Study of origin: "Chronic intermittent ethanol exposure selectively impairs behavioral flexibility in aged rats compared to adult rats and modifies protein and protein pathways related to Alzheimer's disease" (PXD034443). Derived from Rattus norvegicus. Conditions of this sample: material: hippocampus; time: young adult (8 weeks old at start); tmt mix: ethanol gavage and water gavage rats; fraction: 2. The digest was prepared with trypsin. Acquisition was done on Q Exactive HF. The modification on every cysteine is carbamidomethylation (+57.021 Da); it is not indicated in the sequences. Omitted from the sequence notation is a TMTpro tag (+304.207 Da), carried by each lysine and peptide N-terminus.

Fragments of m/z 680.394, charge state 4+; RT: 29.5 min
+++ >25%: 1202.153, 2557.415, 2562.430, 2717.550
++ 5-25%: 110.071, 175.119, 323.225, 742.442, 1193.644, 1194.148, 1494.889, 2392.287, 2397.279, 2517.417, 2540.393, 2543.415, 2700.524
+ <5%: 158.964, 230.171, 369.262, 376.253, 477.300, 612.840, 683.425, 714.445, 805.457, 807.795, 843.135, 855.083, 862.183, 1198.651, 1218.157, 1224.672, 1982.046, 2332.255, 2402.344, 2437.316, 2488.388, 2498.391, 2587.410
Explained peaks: y1 +R (175.119); y6 2+ (683.425); y7 +E (1494.889); y8 2+ +D (805.457); y11 +NEE (1982.046); b1 2+ +K (369.262); b5 (1224.672); b5 2+ (612.840)
ID: KNEEDENKPKDR
Reliability: 0.90
Modifications: only the fixed ones | Species: Rattus norvegicus | Neutral mass: 2717.547 Da